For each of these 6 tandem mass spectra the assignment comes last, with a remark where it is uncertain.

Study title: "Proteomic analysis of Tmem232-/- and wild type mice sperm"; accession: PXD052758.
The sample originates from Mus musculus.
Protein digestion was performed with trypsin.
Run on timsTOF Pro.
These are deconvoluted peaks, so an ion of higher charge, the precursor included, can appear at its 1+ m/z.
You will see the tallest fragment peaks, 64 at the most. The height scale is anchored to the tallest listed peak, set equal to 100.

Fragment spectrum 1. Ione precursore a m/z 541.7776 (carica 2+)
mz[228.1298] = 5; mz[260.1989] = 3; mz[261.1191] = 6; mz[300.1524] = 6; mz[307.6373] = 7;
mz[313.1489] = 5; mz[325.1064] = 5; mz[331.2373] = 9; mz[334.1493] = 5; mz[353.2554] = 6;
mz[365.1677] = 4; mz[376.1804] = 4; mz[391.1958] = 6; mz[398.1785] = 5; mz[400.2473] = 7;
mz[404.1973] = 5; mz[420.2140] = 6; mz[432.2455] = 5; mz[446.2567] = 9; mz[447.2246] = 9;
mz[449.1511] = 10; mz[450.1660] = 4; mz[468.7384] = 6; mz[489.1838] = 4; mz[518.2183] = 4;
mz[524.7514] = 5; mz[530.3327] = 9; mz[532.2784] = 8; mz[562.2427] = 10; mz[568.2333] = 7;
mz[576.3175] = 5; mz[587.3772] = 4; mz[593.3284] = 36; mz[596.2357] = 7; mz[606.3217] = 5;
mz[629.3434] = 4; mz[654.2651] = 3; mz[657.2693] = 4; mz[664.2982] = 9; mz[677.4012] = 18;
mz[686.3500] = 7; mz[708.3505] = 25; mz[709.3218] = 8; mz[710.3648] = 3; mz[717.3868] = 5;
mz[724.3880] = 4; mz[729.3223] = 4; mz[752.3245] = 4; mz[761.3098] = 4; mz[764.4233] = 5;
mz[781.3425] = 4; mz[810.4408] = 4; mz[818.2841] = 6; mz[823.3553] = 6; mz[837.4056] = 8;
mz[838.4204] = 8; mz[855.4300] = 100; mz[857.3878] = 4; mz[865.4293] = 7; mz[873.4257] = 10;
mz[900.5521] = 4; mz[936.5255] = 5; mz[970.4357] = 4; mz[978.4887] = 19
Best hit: NIFVM[+15.9949]SDIK (prob. 70%)
Measured neutral mass: 1081.541 Da
Peak assignments:
mz[228.1298] = 5 (b2); mz[260.1989] = 3 (y2); mz[261.1191] = 6 (?); mz[300.1524] = 6 (?); mz[307.6373] = 7 (?);
mz[313.1489] = 5 (?); mz[325.1064] = 5 (?); mz[331.2373] = 9 (?); mz[334.1493] = 5 (?); mz[353.2554] = 6 (?);
mz[365.1677] = 4 (?); mz[376.1804] = 4 (?); mz[391.1958] = 6 (?); mz[398.1785] = 5 (?); mz[400.2473] = 7 (?);
mz[404.1973] = 5 (?); mz[420.2140] = 6 (?); mz[432.2455] = 5 (?); mz[446.2567] = 9 (?); mz[447.2246] = 9 (?);
mz[449.1511] = 10 (?); mz[450.1660] = 4 (?); mz[468.7384] = 6 (?); mz[489.1838] = 4 (?); mz[518.2183] = 4 (?);
mz[524.7514] = 5 (?); mz[530.3327] = 9 (?); mz[532.2784] = 8 (?); mz[562.2427] = 10 (?); mz[568.2333] = 7 (?);
mz[576.3175] = 5 (?); mz[587.3772] = 4 (?); mz[593.3284] = 36 (?); mz[596.2357] = 7 (?); mz[606.3217] = 5 (?);
mz[629.3434] = 4 (?); mz[654.2651] = 3 (?); mz[657.2693] = 4 (?); mz[664.2982] = 9 (?); mz[677.4012] = 18 (?);
mz[686.3500] = 7 (?); mz[708.3505] = 25 (b6); mz[709.3218] = 8 (?); mz[710.3648] = 3 (?); mz[717.3868] = 5 (?);
mz[724.3880] = 4 (?); mz[729.3223] = 4 (?); mz[752.3245] = 4 (?); mz[761.3098] = 4 (?); mz[764.4233] = 5 (?);
mz[781.3425] = 4 (?); mz[810.4408] = 4 (?); mz[818.2841] = 6 (?); mz[823.3553] = 6 (b7); mz[837.4056] = 8 (y7-H2O);
mz[838.4204] = 8 (?); mz[855.4300] = 100 (y7); mz[857.3878] = 4 (?); mz[865.4293] = 7 (?); mz[873.4257] = 10 (?);
mz[900.5521] = 4 (?); mz[936.5255] = 5 (?); mz[970.4357] = 4 (?); mz[978.4887] = 19 (?)

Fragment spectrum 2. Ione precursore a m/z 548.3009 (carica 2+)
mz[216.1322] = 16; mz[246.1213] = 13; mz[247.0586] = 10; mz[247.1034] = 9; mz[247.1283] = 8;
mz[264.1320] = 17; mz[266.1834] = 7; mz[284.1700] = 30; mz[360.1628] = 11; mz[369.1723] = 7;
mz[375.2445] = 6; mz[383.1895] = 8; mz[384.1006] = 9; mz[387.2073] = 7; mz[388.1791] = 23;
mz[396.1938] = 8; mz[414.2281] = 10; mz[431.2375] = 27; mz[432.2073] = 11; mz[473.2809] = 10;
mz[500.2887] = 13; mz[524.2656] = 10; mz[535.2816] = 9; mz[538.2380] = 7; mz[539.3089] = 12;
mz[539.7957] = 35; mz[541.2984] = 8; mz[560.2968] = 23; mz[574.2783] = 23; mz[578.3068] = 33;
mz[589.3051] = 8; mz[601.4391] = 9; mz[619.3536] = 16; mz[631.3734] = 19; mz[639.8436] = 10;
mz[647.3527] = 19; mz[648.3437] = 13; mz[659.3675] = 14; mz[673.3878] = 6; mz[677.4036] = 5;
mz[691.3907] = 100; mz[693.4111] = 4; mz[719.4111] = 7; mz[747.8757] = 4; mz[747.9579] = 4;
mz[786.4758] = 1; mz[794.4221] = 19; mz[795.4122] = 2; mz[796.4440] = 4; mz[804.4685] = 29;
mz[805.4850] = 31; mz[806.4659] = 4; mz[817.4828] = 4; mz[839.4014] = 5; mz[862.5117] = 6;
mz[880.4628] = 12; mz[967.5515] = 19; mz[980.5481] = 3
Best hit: QYLLFFHK (prob. 99%)
Modifications: none
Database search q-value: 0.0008
Protein match: Calcium uniporter protein, mitochondrial (Mcu, Q3UMR5)
Position in protein: 297-304
Measured neutral mass: 1094.587 Da
Order not shown by the fragments: Q1-Y2, H7-K8
Peak assignments:
mz[216.1322] = 16 (?); mz[246.1213] = 13 (?); mz[247.0586] = 10 (?); mz[247.1034] = 9 (?); mz[247.1283] = 8 (?);
mz[264.1320] = 17 (a2); mz[266.1834] = 7 (?); mz[284.1700] = 30 (y2); mz[360.1628] = 11 (?); mz[369.1723] = 7 (?);
mz[375.2445] = 6 (?); mz[383.1895] = 8 (?); mz[384.1006] = 9 (?); mz[387.2073] = 7 (?); mz[388.1791] = 23 (?);
mz[396.1938] = 8 (?); mz[414.2281] = 10 (?); mz[431.2375] = 27 (y3); mz[432.2073] = 11 (?); mz[473.2809] = 10 (?);
mz[500.2887] = 13 (b4-H2O); mz[524.2656] = 10 (?); mz[535.2816] = 9 (?); mz[538.2380] = 7 (?); mz[539.3089] = 12 (?);
mz[539.7957] = 35 (?); mz[541.2984] = 8 (?); mz[560.2968] = 23 (y4-H2O); mz[574.2783] = 23 (?); mz[578.3068] = 33 (y4);
mz[589.3051] = 8 (?); mz[601.4391] = 9 (?); mz[619.3536] = 16 (?); mz[631.3734] = 19 (?); mz[639.8436] = 10 (?);
mz[647.3527] = 19 (b5-H2O); mz[648.3437] = 13 (b5-NH3); mz[659.3675] = 14 (?); mz[673.3878] = 6 (?); mz[677.4036] = 5 (?);
mz[691.3907] = 100 (y5); mz[693.4111] = 4 (?); mz[719.4111] = 7 (?); mz[747.8757] = 4 (?); mz[747.9579] = 4 (?);
mz[786.4758] = 1 (?); mz[794.4221] = 19 (b6-H2O); mz[795.4122] = 2 (b6-NH3); mz[796.4440] = 4 (?); mz[804.4685] = 29 (y6);
mz[805.4850] = 31 (?); mz[806.4659] = 4 (?); mz[817.4828] = 4 (?); mz[839.4014] = 5 (?); mz[862.5117] = 6 (?);
mz[880.4628] = 12 (?); mz[967.5515] = 19 (?); mz[980.5481] = 3 (?)

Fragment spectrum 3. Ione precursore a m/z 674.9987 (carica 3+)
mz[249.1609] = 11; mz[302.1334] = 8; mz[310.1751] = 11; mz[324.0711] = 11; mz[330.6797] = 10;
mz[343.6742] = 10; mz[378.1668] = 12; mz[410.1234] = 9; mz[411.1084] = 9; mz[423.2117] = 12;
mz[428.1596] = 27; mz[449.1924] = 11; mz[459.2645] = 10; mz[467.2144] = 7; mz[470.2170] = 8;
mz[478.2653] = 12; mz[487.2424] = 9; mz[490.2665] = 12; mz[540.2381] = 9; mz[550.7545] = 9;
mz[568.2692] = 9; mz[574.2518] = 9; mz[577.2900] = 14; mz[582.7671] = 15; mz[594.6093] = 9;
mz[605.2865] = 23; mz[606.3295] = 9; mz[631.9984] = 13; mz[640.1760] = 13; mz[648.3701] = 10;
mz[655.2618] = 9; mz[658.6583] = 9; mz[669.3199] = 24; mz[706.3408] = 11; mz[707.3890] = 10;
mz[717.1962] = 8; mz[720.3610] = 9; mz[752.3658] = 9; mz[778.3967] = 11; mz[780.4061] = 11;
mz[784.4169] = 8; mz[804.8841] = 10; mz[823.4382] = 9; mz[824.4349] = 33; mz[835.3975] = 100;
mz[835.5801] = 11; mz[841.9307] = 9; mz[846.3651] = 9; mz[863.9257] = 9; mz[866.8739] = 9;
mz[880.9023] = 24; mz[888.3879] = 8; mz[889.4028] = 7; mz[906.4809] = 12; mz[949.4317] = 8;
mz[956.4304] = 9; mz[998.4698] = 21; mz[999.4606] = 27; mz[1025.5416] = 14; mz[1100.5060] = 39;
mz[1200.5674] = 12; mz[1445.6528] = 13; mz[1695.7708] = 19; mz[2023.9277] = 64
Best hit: VKTEFAFTTYDNQSIMK (prob. 90%)
Modifications: none
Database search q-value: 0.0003
Protein match: Collagen alpha-5(VI) chain (Col6a5, A6H584)
Position in protein: 2058-2074
Measured neutral mass: 2021.974 Da
Order not shown by the fragments: V1-F7, S14-K17
Peak assignments:
mz[249.1609] = 11 (?); mz[302.1334] = 8 (?); mz[310.1751] = 11 (?); mz[324.0711] = 11 (?); mz[330.6797] = 10 (?);
mz[343.6742] = 10 (?); mz[378.1668] = 12 (internal-TEF); mz[410.1234] = 9 (?); mz[411.1084] = 9 (?); mz[423.2117] = 12 (?);
mz[428.1596] = 27 (?); mz[449.1924] = 11 (?); mz[459.2645] = 10 (?); mz[467.2144] = 7 (?); mz[470.2170] = 8 (?);
mz[478.2653] = 12 (y4); mz[487.2424] = 9 (?); mz[490.2665] = 12 (?); mz[540.2381] = 9 (?); mz[550.7545] = 9 (?);
mz[568.2692] = 9 (?); mz[574.2518] = 9 (?); mz[577.2900] = 14 (?); mz[582.7671] = 15 (?); mz[594.6093] = 9 (?);
mz[605.2865] = 23 (?); mz[606.3295] = 9 (y5); mz[631.9984] = 13 (?); mz[640.1760] = 13 (?); mz[648.3701] = 10 (?);
mz[655.2618] = 9 (?); mz[658.6583] = 9 (?); mz[669.3199] = 24 (p-NH3+++); mz[706.3408] = 11 (?); mz[707.3890] = 10 (?);
mz[717.1962] = 8 (?); mz[720.3610] = 9 (y6); mz[752.3658] = 9 (?); mz[778.3967] = 11 (?); mz[780.4061] = 11 (?);
mz[784.4169] = 8 (?); mz[804.8841] = 10 (?); mz[823.4382] = 9 (b7); mz[824.4349] = 33 (?); mz[835.3975] = 100 (y7);
mz[835.5801] = 11 (?); mz[841.9307] = 9 (?); mz[846.3651] = 9 (?); mz[863.9257] = 9 (?); mz[866.8739] = 9 (?);
mz[880.9023] = 24 (?); mz[888.3879] = 8 (?); mz[889.4028] = 7 (y15-H2O++); mz[906.4809] = 12 (b8-H2O); mz[949.4317] = 8 (?);
mz[956.4304] = 9 (?); mz[998.4698] = 21 (y8); mz[999.4606] = 27 (?); mz[1025.5416] = 14 (b9); mz[1100.5060] = 39 (?);
mz[1200.5674] = 12 (y10); mz[1445.6528] = 13 (?); mz[1695.7708] = 19 (?); mz[2023.9277] = 64 (?)

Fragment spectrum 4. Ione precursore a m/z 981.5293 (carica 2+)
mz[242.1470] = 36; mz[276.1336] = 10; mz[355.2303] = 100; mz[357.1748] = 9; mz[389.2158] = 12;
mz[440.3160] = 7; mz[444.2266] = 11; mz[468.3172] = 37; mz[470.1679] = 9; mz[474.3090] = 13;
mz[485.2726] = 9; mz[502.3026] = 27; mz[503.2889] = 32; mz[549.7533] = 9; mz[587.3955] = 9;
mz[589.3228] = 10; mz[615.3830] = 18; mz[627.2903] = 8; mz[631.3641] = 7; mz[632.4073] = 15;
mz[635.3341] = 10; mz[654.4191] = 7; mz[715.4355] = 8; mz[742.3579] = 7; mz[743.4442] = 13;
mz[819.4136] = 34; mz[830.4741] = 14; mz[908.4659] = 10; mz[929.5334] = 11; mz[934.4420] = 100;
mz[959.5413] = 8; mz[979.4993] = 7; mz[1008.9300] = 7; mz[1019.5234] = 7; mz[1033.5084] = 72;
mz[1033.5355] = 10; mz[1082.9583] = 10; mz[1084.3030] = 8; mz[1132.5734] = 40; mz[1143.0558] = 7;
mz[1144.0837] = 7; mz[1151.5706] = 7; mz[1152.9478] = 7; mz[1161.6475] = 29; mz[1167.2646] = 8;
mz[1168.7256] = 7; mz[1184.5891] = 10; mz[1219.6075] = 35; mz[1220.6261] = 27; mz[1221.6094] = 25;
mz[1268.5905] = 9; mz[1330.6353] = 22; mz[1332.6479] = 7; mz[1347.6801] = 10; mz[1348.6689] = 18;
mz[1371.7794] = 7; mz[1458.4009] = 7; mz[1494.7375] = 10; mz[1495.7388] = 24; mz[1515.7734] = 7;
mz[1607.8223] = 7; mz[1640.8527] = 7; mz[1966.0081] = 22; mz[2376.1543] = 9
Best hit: LQLLFQSVVDANMNTLR (prob. 99%)
Modifications: none
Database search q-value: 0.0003
Protein match: Beta-mannosidase (Manba, Q8K2I4)
Position in protein: 372-388
Measured neutral mass: 1961.044 Da
Order not shown by the fragments: L1-Q2, A11-M13, N14-R17
Peak assignments:
mz[242.1470] = 36 (b2); mz[276.1336] = 10 (internal-FQ); mz[355.2303] = 100 (b3); mz[357.1748] = 9 (?); mz[389.2158] = 12 (internal-LFQ);
mz[440.3160] = 7 (?); mz[444.2266] = 11 (?); mz[468.3172] = 37 (b4); mz[470.1679] = 9 (?); mz[474.3090] = 13 (?);
mz[485.2726] = 9 (?); mz[502.3026] = 27 (internal-QLLF); mz[503.2889] = 32 (y4); mz[549.7533] = 9 (?); mz[587.3955] = 9 (?);
mz[589.3228] = 10 (?); mz[615.3830] = 18 (b5); mz[627.2903] = 8 (?); mz[631.3641] = 7 (?); mz[632.4073] = 15 (?);
mz[635.3341] = 10 (?); mz[654.4191] = 7 (?); mz[715.4355] = 8 (?); mz[742.3579] = 7 (?); mz[743.4442] = 13 (b6);
mz[819.4136] = 34 (y7); mz[830.4741] = 14 (b7); mz[908.4659] = 10 (?); mz[929.5334] = 11 (b8); mz[934.4420] = 100 (y8);
mz[959.5413] = 8 (?); mz[979.4993] = 7 (?); mz[1008.9300] = 7 (?); mz[1019.5234] = 7 (?); mz[1033.5084] = 72 (y9);
mz[1033.5355] = 10 (?); mz[1082.9583] = 10 (?); mz[1084.3030] = 8 (?); mz[1132.5734] = 40 (y10); mz[1143.0558] = 7 (?);
mz[1144.0837] = 7 (?); mz[1151.5706] = 7 (?); mz[1152.9478] = 7 (?); mz[1161.6475] = 29 (?); mz[1167.2646] = 8 (?);
mz[1168.7256] = 7 (?); mz[1184.5891] = 10 (?); mz[1219.6075] = 35 (y11); mz[1220.6261] = 27 (?); mz[1221.6094] = 25 (?);
mz[1268.5905] = 9 (?); mz[1330.6353] = 22 (y12-NH3); mz[1332.6479] = 7 (?); mz[1347.6801] = 10 (y12); mz[1348.6689] = 18 (?);
mz[1371.7794] = 7 (?); mz[1458.4009] = 7 (?); mz[1494.7375] = 10 (y13); mz[1495.7388] = 24 (?); mz[1515.7734] = 7 (?);
mz[1607.8223] = 7 (y14); mz[1640.8527] = 7 (?); mz[1966.0081] = 22 (?); mz[2376.1543] = 9 (?)

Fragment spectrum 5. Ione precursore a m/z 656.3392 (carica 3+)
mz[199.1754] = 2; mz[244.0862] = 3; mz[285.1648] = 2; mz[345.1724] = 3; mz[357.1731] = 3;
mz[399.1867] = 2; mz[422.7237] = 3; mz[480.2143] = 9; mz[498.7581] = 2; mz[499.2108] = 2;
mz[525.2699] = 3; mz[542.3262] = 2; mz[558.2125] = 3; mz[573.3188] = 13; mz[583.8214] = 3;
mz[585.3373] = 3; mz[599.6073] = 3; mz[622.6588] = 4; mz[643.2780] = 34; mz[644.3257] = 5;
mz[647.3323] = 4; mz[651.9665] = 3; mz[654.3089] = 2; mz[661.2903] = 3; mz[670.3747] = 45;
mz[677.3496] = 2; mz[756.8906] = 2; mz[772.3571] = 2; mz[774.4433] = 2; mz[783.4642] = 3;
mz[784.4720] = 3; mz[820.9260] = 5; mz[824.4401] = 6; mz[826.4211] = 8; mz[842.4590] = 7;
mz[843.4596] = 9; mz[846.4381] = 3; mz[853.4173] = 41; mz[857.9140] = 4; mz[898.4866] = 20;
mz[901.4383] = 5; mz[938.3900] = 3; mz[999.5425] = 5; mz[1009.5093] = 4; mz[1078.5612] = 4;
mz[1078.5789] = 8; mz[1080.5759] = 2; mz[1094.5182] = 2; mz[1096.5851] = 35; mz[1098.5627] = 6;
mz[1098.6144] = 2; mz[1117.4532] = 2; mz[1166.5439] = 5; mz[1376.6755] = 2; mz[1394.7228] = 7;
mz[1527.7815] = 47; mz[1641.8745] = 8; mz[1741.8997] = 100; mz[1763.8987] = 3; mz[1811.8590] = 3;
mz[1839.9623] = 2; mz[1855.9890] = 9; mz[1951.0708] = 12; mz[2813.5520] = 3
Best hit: EPDRYPLPTDLPPLSEK (prob. 99%)
Modifications: none
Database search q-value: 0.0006
Protein match: Ciliary microtubule inner protein 2C (Cimip2c, Q9DAS2)
Position in protein: 143-159
Measured neutral mass: 1965.996 Da
Order not shown by the fragments: E1-Y5, P6-L7, P13-S15, E16-K17
Peak assignments:
mz[199.1754] = 2 (?); mz[244.0862] = 3 (?); mz[285.1648] = 2 (?); mz[345.1724] = 3 (y3-H2O); mz[357.1731] = 3 (?);
mz[399.1867] = 2 (?); mz[422.7237] = 3 (?); mz[480.2143] = 9 (b4-H2O); mz[498.7581] = 2 (?); mz[499.2108] = 2 (?);
mz[525.2699] = 3 (?); mz[542.3262] = 2 (?); mz[558.2125] = 3 (?); mz[573.3188] = 13 (y5); mz[583.8214] = 3 (?);
mz[585.3373] = 3 (?); mz[599.6073] = 3 (?); mz[622.6588] = 4 (?); mz[643.2780] = 34 (b5-H2O); mz[644.3257] = 5 (?);
mz[647.3323] = 4 (?); mz[651.9665] = 3 (?); mz[654.3089] = 2 (?); mz[661.2903] = 3 (b5); mz[670.3747] = 45 (y6);
mz[677.3496] = 2 (?); mz[756.8906] = 2 (?); mz[772.3571] = 2 (?); mz[774.4433] = 2 (?); mz[783.4642] = 3 (y7);
mz[784.4720] = 3 (y7 13C); mz[820.9260] = 5 (?); mz[824.4401] = 6 (?); mz[826.4211] = 8 (?); mz[842.4590] = 7 (?);
mz[843.4596] = 9 (?); mz[846.4381] = 3 (b15++); mz[853.4173] = 41 (b7-H2O); mz[857.9140] = 4 (?); mz[898.4866] = 20 (y8);
mz[901.4383] = 5 (?); mz[938.3900] = 3 (?); mz[999.5425] = 5 (y9); mz[1009.5093] = 4 (?); mz[1078.5612] = 4 (?);
mz[1078.5789] = 8 (y10-H2O); mz[1080.5759] = 2 (?); mz[1094.5182] = 2 (?); mz[1096.5851] = 35 (y10); mz[1098.5627] = 6 (?);
mz[1098.6144] = 2 (?); mz[1117.4532] = 2 (?); mz[1166.5439] = 5 (b10-H2O); mz[1376.6755] = 2 (b12-H2O); mz[1394.7228] = 7 (b12);
mz[1527.7815] = 47 (?); mz[1641.8745] = 8 (?); mz[1741.8997] = 100 (?); mz[1763.8987] = 3 (?); mz[1811.8590] = 3 (?);
mz[1839.9623] = 2 (?); mz[1855.9890] = 9 (?); mz[1951.0708] = 12 (?); mz[2813.5520] = 3 (?)

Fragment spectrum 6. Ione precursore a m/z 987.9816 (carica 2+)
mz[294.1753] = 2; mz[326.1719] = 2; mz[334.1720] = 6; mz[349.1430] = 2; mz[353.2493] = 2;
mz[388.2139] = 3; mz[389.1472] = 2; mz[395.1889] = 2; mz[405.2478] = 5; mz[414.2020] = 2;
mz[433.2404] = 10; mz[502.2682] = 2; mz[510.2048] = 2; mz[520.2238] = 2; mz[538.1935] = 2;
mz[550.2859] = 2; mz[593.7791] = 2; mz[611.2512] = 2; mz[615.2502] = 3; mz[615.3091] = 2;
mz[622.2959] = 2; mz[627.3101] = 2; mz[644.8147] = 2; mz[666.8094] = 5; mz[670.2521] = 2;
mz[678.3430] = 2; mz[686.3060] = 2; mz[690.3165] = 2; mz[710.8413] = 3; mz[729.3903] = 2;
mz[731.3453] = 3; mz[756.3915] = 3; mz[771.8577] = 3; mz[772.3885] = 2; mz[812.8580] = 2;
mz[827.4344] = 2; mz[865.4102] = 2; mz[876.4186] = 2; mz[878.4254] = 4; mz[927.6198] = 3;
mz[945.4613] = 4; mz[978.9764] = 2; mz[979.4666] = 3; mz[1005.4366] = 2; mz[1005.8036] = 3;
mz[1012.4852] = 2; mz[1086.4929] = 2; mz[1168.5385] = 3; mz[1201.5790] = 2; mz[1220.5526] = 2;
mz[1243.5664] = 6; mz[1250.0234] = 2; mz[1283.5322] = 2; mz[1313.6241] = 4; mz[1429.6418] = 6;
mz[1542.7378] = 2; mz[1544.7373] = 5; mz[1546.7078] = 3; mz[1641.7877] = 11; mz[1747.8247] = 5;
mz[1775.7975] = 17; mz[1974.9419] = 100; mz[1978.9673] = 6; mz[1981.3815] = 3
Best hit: YGIVLDAGSSHTSMFVYK (prob. 90%)
Modifications: none
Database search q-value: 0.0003
Protein match: Ectonucleoside triphosphate diphosphohydrolase 2 (Entpd2, O55026)
Position in protein: 40-57
Measured neutral mass: 1973.949 Da
Order not shown by the fragments: Y1-I3, D6-A7, H11-T12, M14-K18
Peak assignments:
mz[294.1753] = 2 (?); mz[326.1719] = 2 (?); mz[334.1720] = 6 (b3); mz[349.1430] = 2 (?); mz[353.2493] = 2 (?);
mz[388.2139] = 3 (?); mz[389.1472] = 2 (?); mz[395.1889] = 2 (?); mz[405.2478] = 5 (a4); mz[414.2020] = 2 (?);
mz[433.2404] = 10 (b4); mz[502.2682] = 2 (?); mz[510.2048] = 2 (?); mz[520.2238] = 2 (?); mz[538.1935] = 2 (?);
mz[550.2859] = 2 (?); mz[593.7791] = 2 (y10++); mz[611.2512] = 2 (?); mz[615.2502] = 3 (?); mz[615.3091] = 2 (?);
mz[622.2959] = 2 (y11++); mz[627.3101] = 2 (?); mz[644.8147] = 2 (b13++); mz[666.8094] = 5 (?); mz[670.2521] = 2 (?);
mz[678.3430] = 2 (?); mz[686.3060] = 2 (?); mz[690.3165] = 2 (?); mz[710.8413] = 3 (?); mz[729.3903] = 2 (?);
mz[731.3453] = 3 (?); mz[756.3915] = 3 (?); mz[771.8577] = 3 (y14++); mz[772.3885] = 2 (?); mz[812.8580] = 2 (?);
mz[827.4344] = 2 (?); mz[865.4102] = 2 (?); mz[876.4186] = 2 (?); mz[878.4254] = 4 (?); mz[927.6198] = 3 (?);
mz[945.4613] = 4 (b10-H2O); mz[978.9764] = 2 (p-H2O++); mz[979.4666] = 3 (p-NH3++); mz[1005.4366] = 2 (?); mz[1005.8036] = 3 (?);
mz[1012.4852] = 2 (y8); mz[1086.4929] = 2 (?); mz[1168.5385] = 3 (y10-H2O); mz[1201.5790] = 2 (b12); mz[1220.5526] = 2 (?);
mz[1243.5664] = 6 (y11); mz[1250.0234] = 2 (?); mz[1283.5322] = 2 (?); mz[1313.6241] = 4 (?); mz[1429.6418] = 6 (y13);
mz[1542.7378] = 2 (y14); mz[1544.7373] = 5 (?); mz[1546.7078] = 3 (?); mz[1641.7877] = 11 (y15); mz[1747.8247] = 5 (?);
mz[1775.7975] = 17 (?); mz[1974.9419] = 100 (p); mz[1978.9673] = 6 (?); mz[1981.3815] = 3 (?)